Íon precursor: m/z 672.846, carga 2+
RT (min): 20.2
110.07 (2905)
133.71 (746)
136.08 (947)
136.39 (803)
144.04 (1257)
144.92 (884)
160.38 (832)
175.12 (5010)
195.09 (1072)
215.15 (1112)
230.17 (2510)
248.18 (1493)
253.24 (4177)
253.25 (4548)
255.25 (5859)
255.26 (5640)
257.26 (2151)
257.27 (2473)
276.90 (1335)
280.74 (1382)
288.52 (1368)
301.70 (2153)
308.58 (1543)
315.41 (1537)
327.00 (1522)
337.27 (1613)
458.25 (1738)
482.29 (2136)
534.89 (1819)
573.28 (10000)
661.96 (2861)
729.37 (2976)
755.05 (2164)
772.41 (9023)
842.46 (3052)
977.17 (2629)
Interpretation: [+229.1629]-NNDPSLYHR
Estimated confidence: 85%
Elemental formula: C55[13C]4H90N17[15N]O18 | Bond coverage: 3 of 8 | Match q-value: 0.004 | Neutral mass: 1343.677 Da | Residues whose order the peaks leave open: N1-N2, P4-H8
Fragment ions:
m/z 573.28: b3
m/z 772.41: y6
m/z 175.12: y1
m/z 110.07: imm. H
m/z 230.17: intact tag
m/z 458.25: b2
m/z 136.08: imm. Y

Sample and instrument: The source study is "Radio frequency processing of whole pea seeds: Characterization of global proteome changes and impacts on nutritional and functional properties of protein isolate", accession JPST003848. Taxonomy: Lathyrus oleraceus subsp. oleraceus. The sample: material: seed protein isolate. The peptides come from proteins digested with trypsin. Source instrument: Q Exactive.